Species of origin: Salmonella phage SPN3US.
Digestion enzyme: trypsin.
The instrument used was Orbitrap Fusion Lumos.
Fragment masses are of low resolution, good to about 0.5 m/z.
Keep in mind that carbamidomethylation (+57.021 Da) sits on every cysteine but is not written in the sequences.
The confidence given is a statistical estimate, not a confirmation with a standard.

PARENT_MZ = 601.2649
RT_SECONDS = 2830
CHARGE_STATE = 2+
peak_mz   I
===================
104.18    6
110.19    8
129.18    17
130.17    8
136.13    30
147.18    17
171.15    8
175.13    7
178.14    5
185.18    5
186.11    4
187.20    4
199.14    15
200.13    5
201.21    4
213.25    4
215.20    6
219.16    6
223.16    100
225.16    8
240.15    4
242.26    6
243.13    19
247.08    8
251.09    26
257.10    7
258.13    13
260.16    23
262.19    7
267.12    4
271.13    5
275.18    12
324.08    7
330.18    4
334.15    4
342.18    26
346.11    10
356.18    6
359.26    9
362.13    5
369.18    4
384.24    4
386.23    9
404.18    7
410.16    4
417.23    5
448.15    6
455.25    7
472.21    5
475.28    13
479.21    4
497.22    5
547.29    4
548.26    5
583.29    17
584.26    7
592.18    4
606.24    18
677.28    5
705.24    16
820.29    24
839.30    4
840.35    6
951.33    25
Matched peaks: 147.18 is y1 +K; 275.18 is y2 +Q; 404.18 is y3 +E; 475.28 is y4 +A; 606.24 is y5 +M; 705.24 is y6 +V; 820.29 is y7 +D; 951.33 is y8 +M; 251.09 is b2 +SY; 497.22 is b4 +MD; 257.10 is y2-H2O; 258.13 is y2-NH3; 386.23 is y3-H2O; 479.21 is b4-H2O; 223.16 is a2; 104.18 is imm(M); 136.13 is imm(Y)
Possible identities:
1. SYMDVMAEQK 0.99
Elemental formula: C50H80N12O18S2
Monoisotopic mass: 1200.5155 Da
Intensity explained: 49%
Bond coverage: 8 of 9
Protein match: SH3 fold domain-containing protein (SPN3US_0017, G5DEB0)
Position in protein: 42-51
Organism: Salmonella phage
Observed mass: 1200.515 Da
Order not fixed by the main ion series: S1-Y2